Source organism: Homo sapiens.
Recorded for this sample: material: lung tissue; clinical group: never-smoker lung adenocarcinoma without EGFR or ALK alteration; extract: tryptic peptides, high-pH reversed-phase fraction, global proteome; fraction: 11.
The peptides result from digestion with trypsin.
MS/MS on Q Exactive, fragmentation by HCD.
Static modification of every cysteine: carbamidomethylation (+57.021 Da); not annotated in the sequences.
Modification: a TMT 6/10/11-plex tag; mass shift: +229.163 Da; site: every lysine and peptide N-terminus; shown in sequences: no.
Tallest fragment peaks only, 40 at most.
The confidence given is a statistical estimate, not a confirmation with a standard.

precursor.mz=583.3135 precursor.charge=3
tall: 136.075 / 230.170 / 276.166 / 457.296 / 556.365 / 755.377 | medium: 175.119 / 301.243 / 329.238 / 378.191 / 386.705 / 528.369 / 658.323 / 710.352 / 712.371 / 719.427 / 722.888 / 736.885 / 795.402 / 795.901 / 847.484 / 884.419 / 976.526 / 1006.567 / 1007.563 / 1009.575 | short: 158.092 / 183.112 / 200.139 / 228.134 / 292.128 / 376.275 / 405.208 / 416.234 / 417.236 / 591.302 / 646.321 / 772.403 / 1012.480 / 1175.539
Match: VQVYQEPNRETR
Estimated probability: 0.99
Chemical formula: C72[13C]4H123N22[15N]O24; Theoretical neutral mass: 1746.9216 Da; Precursor error: -1.7 ppm; Share of listed intensity explained: 81%; Bonds covered: 9 of 11; Protein match: Phosphoribosyl pyrophosphate synthase-associated protein 2 (PRPSAP2, O60256); Location: 49-60; Organism: Homo sapiens; Measured neutral mass: 1746.919 Da; Residues whose order the peaks leave open: P7-R9
Interpreted peaks: [(136.08, "immonium Y"), (158.09, "y1-NH3"), (175.12, "y1"), (200.14, "internal QV-CO"), (228.13, "internal QV"), (230.17, "cleaved tag"), (276.17, "y2"), (292.13, "internal YQ"), (301.24, "a1"), (329.24, "b1"), (378.19, "y6-NH3++"), (386.71, "y6++"), (405.21, "y3"), (457.30, "b2"), (528.37, "a3"), (556.37, "b3"), (646.32, "y10++"), (658.32, "y5-NH3"), (710.35, "y11++"), (719.43, "b4"), (736.89, "b10++"), (755.38, "y6-NH3"), (772.40, "y6"), (847.48, "b5"), (884.42, "y7-NH3"), (976.53, "b6"), (1012.48, "y8-NH3"), (1175.54, "y9-NH3")]